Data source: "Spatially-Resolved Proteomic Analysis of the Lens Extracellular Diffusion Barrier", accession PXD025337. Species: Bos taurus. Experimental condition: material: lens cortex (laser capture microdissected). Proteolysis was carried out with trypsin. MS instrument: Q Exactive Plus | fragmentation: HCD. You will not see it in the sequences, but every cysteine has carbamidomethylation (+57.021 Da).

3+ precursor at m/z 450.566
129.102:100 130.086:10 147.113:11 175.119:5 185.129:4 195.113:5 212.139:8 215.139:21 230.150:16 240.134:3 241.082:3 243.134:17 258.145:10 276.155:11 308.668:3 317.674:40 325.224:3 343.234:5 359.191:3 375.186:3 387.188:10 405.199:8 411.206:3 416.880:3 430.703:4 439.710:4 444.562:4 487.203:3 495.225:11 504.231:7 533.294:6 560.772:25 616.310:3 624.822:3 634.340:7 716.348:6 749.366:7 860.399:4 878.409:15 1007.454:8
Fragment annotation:
y1	147.113
y2	276.155
y3	405.199
y4	533.294
y5	634.340
y5²⁺	317.674
y6	749.366
y6²⁺	375.186
y7	878.409
y7²⁺	439.710
y8	1007.454
y8²⁺	504.231
y9²⁺	560.772
y10²⁺	624.822
y10³⁺	416.880
b2	230.150
b3	343.234
b6	716.348
y1-H2O	129.102
y1-NH3	130.086
y2-H2O	258.145
y3-H2O	387.188
y5-H2O²⁺	308.668
y7-H2O	860.399
y7-H2O²⁺	430.703
y8-H2O²⁺	495.225
y10-NH3²⁺	616.310
b2-H2O	212.139
b3-H2O	325.224
parent-H2O³⁺	444.562
internal LE-CO	215.139
internal LE	243.134
internal TKE	359.191
internal LEEN(+0.98)	487.203
Call: TKLEEN(+0.98)TKEEK, probability 99%
Mods: deamidation on N6
Formula: C56H96N14O24
Theoretical neutral mass: 1348.6722 Da
Share of listed intensity explained: 95%
Bonds covered: 10 of 10
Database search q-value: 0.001
Precursor neutral mass: 1348.676 Da
Order not shown by the fragments: none